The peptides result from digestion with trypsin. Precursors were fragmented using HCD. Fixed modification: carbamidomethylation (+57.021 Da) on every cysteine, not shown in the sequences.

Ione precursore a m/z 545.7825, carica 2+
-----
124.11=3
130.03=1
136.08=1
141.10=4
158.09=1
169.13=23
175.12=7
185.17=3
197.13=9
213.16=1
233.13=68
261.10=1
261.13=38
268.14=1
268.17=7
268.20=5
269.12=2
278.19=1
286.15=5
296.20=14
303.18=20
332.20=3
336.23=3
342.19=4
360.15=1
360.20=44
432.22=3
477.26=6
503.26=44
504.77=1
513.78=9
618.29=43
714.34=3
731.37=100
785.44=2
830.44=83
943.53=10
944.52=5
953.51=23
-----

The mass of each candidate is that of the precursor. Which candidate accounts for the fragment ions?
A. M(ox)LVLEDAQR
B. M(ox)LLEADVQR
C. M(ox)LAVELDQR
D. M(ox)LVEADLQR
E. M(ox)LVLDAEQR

M(ox)LVLDAEQR (E). Counting the matched b and y ions gives 8 for A, 6 for B, 5 for C, 7 for D and 10 for E.

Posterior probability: 99%
Peak labels: 158.09 (y1-NH3); 175.12 (y1); 185.17 (LV-CO internal); 197.13 (b2-CH4SO); 213.16 (LV internal); 233.13 (a2); 261.13 (b2); 286.15 (y2-NH3); 296.20 (b3-CH4SO); 303.18 (y2); 332.20 (a3); 342.19 (b3-H2O); 360.20 (b3); 432.22 (y3); 503.26 (y4); 513.78 (p-CH4SO++); 618.29 (y5); 714.34 (y6-NH3); 731.37 (y6); 830.44 (y7); 943.53 (y8)